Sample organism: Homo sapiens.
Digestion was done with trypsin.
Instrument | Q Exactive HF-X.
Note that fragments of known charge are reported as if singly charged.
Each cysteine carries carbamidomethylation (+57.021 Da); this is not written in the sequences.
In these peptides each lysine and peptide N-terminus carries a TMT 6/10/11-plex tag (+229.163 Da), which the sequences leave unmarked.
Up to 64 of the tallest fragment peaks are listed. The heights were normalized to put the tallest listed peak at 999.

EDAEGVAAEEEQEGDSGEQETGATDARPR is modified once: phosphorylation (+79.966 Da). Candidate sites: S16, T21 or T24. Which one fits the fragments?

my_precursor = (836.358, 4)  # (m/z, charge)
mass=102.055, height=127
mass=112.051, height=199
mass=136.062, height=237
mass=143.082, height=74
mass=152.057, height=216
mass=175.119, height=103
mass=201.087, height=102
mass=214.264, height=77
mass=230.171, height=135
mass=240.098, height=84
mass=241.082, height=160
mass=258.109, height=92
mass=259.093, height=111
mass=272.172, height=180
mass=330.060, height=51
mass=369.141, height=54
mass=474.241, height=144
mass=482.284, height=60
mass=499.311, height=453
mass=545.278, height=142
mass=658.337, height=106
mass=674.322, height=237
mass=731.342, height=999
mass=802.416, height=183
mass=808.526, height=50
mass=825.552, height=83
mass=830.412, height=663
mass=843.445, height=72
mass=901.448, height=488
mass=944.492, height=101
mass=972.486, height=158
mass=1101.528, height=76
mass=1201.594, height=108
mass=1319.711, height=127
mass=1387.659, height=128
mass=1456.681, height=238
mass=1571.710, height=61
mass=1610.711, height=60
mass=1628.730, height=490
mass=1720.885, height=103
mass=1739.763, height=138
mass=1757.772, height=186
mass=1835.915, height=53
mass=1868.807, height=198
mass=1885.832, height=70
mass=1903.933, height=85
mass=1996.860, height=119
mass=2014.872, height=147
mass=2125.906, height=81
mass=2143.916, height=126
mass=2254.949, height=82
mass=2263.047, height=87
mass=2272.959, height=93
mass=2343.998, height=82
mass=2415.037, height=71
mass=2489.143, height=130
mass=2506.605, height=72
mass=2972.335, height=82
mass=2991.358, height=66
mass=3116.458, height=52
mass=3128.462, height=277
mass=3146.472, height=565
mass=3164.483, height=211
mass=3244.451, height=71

What is seen for y9 at 944.492, y11 at 1201.594 and y13 at 1387.659 fits S16 and does not fit T21. The signal assigned to y9 at 944.492, y11 at 1201.594 and y13 at 1387.659 is compatible with S16 and not with T24. Assigned site S16: EDAEGVAAEEEQEGDS(ph)GEQETGATDARPR.

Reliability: very strong
Marked peaks:
mz,ion
175.119,y1
272.172,y2
499.311,y4
843.445,y8
944.492,y9
1201.594,y11
1387.659,y13
474.241,b2
545.278,b3
674.322,b4
731.342,b5
830.412,b6
901.448,b7
972.486,b8
1101.528,b9
482.284,y4-NH3
1456.681,y14-H3PO4
1571.710,y15-H3PO4
1628.730,y16-H3PO4
1757.772,y17-H3PO4
1885.832,y18-H3PO4
2014.872,y19-H3PO4
2143.916,y20-H3PO4
2272.959,y21-H3PO4
2343.998,y22-H3PO4
2415.037,y23-H3PO4
802.416,a6
143.082,AA internal
201.087,AE internal
240.098,EQ-H2O internal
241.082,EE-H2O internal
258.109,EQ internal
259.093,EE internal
102.055,imm. E
230.171,intact tag